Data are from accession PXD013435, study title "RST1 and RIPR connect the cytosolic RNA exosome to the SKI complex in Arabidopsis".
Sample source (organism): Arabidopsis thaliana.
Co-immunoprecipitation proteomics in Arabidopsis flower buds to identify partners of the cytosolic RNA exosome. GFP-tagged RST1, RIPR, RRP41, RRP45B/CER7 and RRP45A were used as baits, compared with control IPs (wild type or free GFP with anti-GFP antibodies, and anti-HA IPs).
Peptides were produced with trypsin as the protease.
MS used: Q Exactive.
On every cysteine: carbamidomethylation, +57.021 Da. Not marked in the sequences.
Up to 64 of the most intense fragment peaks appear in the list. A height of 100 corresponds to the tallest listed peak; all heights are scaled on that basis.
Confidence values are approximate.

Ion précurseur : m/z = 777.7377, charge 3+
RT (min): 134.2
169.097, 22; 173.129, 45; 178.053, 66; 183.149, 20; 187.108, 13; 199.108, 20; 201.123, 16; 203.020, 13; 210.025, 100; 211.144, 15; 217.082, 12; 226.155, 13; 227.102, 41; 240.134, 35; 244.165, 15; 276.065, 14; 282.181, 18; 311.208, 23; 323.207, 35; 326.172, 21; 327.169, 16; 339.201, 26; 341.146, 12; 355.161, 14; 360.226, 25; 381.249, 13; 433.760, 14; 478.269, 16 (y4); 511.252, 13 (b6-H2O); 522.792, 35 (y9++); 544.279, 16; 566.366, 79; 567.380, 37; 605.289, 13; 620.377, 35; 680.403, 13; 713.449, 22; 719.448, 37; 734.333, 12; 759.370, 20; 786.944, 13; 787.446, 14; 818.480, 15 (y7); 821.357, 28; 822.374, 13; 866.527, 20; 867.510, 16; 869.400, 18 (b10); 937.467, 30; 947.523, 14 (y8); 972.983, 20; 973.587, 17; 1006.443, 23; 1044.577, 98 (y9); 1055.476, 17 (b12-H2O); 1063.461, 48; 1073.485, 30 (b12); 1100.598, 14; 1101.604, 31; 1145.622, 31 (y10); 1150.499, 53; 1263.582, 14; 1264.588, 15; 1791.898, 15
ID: TTGPATPAGDFGITPEQLVIMSK
Confidence: very likely
Mods: none
Theoretical neutral mass: 2330.1828 Da
Mass error: +3.6 ppm
Matched intensity: 18%
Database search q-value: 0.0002
Neutral mass: 2330.191 Da